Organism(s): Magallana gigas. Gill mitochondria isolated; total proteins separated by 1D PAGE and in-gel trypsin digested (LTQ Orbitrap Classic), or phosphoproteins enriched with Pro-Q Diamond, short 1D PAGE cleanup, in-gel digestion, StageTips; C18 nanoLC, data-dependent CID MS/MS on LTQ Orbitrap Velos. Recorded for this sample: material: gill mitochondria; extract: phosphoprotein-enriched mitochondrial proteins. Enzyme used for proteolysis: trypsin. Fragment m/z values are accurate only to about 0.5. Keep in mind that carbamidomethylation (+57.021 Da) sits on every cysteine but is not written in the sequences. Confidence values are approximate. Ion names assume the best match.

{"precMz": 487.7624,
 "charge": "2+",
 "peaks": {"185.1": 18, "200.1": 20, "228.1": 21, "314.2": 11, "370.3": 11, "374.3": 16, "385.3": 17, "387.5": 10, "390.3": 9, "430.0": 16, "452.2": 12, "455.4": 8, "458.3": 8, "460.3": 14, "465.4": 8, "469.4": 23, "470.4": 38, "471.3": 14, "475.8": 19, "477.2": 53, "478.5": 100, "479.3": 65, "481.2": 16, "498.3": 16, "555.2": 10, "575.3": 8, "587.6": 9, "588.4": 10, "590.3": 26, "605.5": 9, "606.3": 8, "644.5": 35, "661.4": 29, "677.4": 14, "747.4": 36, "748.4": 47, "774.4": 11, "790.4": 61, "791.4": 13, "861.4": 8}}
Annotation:
390.3 y_3 +ENK
477.2 y_4 +S
590.3 y_5 +L
661.4 y_6 +A
790.4 y_7 +E
861.4 y_8 +A
185.1 b_2 +LA
314.2 b_3 +E
385.3 b_4 +A
498.3 b_5 +L
478.5 precursor-H2O(2+)
791.4 y_7+i
Match: LAEALSENK, probability 99%
PTMs: none
Chemical formula: C41H71N11O16
Precursor mass error: +2.3 ppm
Observed mass: 973.510 Da
Order taken from the database: E7-K9